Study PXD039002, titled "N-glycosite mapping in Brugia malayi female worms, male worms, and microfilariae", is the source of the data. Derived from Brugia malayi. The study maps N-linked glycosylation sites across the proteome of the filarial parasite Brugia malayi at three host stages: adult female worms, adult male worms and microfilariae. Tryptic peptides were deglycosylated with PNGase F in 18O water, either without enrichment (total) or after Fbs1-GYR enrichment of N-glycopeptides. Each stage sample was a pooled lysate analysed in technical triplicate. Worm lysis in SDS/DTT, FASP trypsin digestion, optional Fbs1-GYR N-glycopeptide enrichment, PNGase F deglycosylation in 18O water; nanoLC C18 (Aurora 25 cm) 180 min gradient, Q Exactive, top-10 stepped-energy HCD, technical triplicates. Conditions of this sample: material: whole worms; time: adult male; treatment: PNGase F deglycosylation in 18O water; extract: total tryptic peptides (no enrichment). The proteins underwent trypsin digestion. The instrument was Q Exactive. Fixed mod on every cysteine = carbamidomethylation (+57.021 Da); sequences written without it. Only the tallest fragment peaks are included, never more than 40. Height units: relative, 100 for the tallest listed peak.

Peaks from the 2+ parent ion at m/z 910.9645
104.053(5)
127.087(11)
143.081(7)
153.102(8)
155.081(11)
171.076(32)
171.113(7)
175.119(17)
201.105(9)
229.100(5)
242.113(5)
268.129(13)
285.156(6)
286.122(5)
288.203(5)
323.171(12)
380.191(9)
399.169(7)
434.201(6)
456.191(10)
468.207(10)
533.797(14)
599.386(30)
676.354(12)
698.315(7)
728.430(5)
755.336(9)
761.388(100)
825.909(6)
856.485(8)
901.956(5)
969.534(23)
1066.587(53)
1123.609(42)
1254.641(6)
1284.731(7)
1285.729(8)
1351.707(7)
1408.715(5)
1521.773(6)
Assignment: IGEP[Oxidation]GPMGPP[Oxidation]GAEPLTLR 90%
Modified residues: oxidation on P4 and oxidation on P10
Calculated monoisotopic mass: 1819.9138 Da
Error: +0.3 ppm
Backbone bonds with an ion: 13 of 17
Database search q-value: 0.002
Neutral mass: 1819.914 Da
Fragment matches:
104.053(5) "immonium M"
127.087(11) "int(GP-28)"
143.081(7) "int(P[Oxidation]G-28)"
153.102(8) "b2-18"
155.081(11) "int(GP)"
171.076(32) "int(P[Oxidation]G)"
171.113(7) "b2"
175.119(17) "y1"
201.105(9) "int(PM-28)"
229.100(5) "int(PM)"
242.113(5) "int(P[Oxidation]GA)"
268.129(13) "int(P[Oxidation]GP)"
285.156(6) "n/a"
286.122(5) "int(GPM)"
288.203(5) "y2"
323.171(12) "n/a"
380.191(9) "n/a"
399.169(7) "int(P[Oxidation]GPM)"
434.201(6) "n/a"
456.191(10) "int(P[Oxidation]GPMG)"
468.207(10) "int(PP[Oxidation]GAE)"
533.797(14) "y10^2"
599.386(30) "y5"
676.354(12) "y13^2"
698.315(7) "b7"
728.430(5) "y6"
755.336(9) "b8"
761.388(100) "y15^2"
825.909(6) "y16^2"
856.485(8) "y8"
901.956(5) "parent-18^2"
969.534(23) "y9"
1066.587(53) "y10"
1123.609(42) "y11"
1254.641(6) "y12"
1284.731(7) "n/a"
1285.729(8) "n/a"
1351.707(7) "y13"
1408.715(5) "y14"
1521.773(6) "y15"